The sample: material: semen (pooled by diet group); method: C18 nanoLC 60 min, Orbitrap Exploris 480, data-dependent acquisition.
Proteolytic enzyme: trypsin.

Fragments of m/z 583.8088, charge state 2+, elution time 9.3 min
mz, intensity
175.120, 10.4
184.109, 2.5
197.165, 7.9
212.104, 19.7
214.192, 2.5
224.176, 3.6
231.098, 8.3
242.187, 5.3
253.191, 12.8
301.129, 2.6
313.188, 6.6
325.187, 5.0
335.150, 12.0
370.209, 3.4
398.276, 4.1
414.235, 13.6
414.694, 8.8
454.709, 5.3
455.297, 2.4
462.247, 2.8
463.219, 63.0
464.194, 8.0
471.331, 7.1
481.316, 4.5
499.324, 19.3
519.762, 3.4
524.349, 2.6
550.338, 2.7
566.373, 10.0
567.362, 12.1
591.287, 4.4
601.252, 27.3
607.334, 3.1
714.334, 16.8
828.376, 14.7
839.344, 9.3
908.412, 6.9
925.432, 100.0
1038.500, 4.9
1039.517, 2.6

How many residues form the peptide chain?
The peptide is 9 residues long.

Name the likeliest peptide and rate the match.
- KIPNIHEC(cam)R (99%)

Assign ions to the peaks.
175.120 = y1 | 184.109 = int. PN-CO | 212.104 = int. PN | 214.192 = a2 | 224.176 = b2-H2O | 242.187 = b2 | 301.129 = y4++ | 325.187 = int. IPN | 335.150 = y2 | 414.694 = y6++ | 454.709 = y7-NH3++ | 462.247 = int. PNIH | 463.219 = y7++ | 464.194 = y3 | 519.762 = y8++ | 566.373 = b5 | 591.287 = int. PNIHE | 601.252 = y4 | 714.334 = y5 | 828.376 = y6 | 908.412 = y7-NH3 | 925.432 = y7 | 1038.500 = y8

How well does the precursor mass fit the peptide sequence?
The error is +0.4 ppm relative to the theoretical m/z of 583.8086.

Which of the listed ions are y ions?
y1, y2, y3, y4, y5, y6, y7 and y8.